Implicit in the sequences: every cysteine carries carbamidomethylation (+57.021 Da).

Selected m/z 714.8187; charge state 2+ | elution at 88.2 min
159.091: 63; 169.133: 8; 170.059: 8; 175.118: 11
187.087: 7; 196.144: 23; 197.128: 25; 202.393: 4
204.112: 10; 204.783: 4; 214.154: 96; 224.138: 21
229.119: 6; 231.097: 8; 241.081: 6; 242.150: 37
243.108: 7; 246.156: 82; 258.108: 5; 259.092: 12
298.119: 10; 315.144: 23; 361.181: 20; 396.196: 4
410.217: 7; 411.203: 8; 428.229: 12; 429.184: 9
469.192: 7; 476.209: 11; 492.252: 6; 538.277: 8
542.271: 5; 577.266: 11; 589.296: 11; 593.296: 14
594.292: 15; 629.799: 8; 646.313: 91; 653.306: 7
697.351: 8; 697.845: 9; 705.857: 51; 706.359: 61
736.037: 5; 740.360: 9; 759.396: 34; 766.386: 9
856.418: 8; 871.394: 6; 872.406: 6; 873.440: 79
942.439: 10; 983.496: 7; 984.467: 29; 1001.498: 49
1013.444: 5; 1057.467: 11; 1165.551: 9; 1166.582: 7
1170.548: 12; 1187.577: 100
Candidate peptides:
#1 EELDAMFPEGYK, very likely, 90%
Chemical formula: C64H93N13O22S | Monoisotopic mass: 1427.6279 Da | Mass error: -3.5 ppm | Matched intensity: 8% | Protein: Splicing factor 3B subunit 1 (Sf3b1, A0A8C2MEL6) | Protein positions: 403-414 | Organism: Cricetulus griseus | Observed mass: 1427.623 Da | Order not shown by the fragments: P8-K12
Fragment ions: a2 231.10, b2-H2O 241.08, b2 259.09, b4-H2O 469.19, y10-NH3 2+ 577.27, y5 593.30, y6 740.36, y7 871.39, y8 942.44, y9 1057.47, y10 1170.55

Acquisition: The sample under study is from Cricetulus griseus. Sample conditions: strain: CHO-K1 (monoclonal antibody producing); material: cells; medium: SFM-II; treatment: temperature shift to 31 °C. Protease: trypsin. Mass spectrometer Orbitrap Eclipse, fragmentation HCD.